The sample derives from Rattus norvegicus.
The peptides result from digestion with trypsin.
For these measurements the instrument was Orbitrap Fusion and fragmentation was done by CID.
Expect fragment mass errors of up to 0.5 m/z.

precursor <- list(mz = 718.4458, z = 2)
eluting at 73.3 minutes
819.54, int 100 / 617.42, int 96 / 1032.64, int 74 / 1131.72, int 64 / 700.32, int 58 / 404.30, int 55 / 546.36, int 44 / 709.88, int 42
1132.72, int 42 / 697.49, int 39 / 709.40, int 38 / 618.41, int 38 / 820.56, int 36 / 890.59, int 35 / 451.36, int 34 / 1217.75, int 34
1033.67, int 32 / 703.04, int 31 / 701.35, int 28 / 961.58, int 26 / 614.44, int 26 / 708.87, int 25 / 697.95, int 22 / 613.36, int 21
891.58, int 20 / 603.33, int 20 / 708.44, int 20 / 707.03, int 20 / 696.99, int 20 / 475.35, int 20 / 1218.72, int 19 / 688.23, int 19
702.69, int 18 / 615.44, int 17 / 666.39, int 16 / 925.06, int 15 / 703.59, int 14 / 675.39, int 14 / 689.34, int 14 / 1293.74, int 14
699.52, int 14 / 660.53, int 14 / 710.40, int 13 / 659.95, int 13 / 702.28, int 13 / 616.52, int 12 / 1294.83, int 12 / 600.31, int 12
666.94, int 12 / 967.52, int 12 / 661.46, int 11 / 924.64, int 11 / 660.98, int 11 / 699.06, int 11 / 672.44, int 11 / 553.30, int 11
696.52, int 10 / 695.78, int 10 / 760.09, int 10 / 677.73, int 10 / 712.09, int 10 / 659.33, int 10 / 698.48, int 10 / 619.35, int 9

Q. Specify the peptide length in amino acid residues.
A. Length: 9 residues.

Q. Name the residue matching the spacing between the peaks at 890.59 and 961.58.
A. The spacing comes out at 70.99. That corresponds to alanine (A), residue mass 71.04.

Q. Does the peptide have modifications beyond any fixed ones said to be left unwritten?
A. Yes, modified as follows: an iTRAQ 8-plex tag on the N-terminus and an iTRAQ 8-plex tag on K9.

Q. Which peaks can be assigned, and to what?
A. y1 = 451.36, y5 = 819.54, y6 = 890.59, y7 = 961.58, y8 = 1032.64, b1 = 404.30, b2 = 475.35, b3 = 546.36, b4 = 617.42, b5-H2O = 696.52, b8-H2O = 967.52, prec-H2O++ = 709.40, b4 isotope = 618.41, y5 isotope = 820.56, y6 isotope = 891.58, y8 isotope = 1033.67

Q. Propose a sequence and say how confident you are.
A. (+304.21)-VAAAPGTLK(+304.21) (confidence 95%)

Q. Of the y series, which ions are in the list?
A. y1, y5, y6, y7 and y8.

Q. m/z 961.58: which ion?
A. Ion y7 is the peak at m/z 961.58: the last 7 residues (AAPGTLK), charge 1+.

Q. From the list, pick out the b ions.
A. b1, b2, b3 and b4.

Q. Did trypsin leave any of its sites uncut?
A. No, none.